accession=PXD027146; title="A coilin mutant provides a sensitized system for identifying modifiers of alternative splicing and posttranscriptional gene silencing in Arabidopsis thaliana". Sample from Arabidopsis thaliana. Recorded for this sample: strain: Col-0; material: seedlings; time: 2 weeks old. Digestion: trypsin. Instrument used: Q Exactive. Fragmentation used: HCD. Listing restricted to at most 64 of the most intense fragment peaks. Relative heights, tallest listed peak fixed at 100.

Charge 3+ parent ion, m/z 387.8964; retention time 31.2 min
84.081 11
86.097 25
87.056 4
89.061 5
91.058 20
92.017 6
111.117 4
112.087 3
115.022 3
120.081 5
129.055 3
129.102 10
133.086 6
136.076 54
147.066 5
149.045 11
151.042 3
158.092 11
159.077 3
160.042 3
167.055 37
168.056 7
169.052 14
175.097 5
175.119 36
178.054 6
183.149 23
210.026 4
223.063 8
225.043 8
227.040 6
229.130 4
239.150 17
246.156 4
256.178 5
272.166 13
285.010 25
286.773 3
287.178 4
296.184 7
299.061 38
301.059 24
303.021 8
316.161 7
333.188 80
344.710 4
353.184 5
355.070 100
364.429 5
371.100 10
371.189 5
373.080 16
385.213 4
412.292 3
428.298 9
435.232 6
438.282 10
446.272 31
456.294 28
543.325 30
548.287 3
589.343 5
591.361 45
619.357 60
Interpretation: VRISYPISAR, 99%
Theoretical neutral mass: 1160.6666 Da
Precursor mass error: +0.7 ppm
Intensity explained: 49%
Cleavages seen: 7 of 9
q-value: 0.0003
Protein: Non-specific lipid-transfer protein 5 (LTP5, Q9XFS7)
Protein's organism: Arabidopsis thaliana
Neutral mass: 1160.667 Da
Order taken from the database: V1-R2, I3-S4
Annotated peaks:
84.081 11 none
86.097 25 imm. L/I
87.056 4 none
89.061 5 none
91.058 20 none
92.017 6 none
111.117 4 none
112.087 3 imm. R-NH3
115.022 3 none
120.081 5 b2-NH3^2+
129.055 3 none
129.102 10 none
133.086 6 none
136.076 54 imm. Y
147.066 5 none
149.045 11 none
151.042 3 none
158.092 11 y1-NH3
159.077 3 int SA
160.042 3 none
167.055 37 none
168.056 7 none
169.052 14 none
175.097 5 none
175.119 36 y1
178.054 6 none
183.149 23 none
210.026 4 none
223.063 8 none
225.043 8 none
227.040 6 none
229.130 4 y2-NH3
239.150 17 b2-NH3
246.156 4 y2
256.178 5 b2
272.166 13 y5^2+
285.010 25 none
286.773 3 none
287.178 4 none
296.184 7 none
299.061 38 none
301.059 24 none
303.021 8 none
316.161 7 y3-NH3
333.188 80 y3
344.710 4 none
353.184 5 none
355.070 100 none
364.429 5 none
371.100 10 none
371.189 5 none
373.080 16 none
385.213 4 none
412.292 3 none
428.298 9 a4
435.232 6 none
438.282 10 b4-H2O
446.272 31 y4
456.294 28 b4
543.325 30 y5
548.287 3 none
589.343 5 none
591.361 45 a5
619.357 60 b5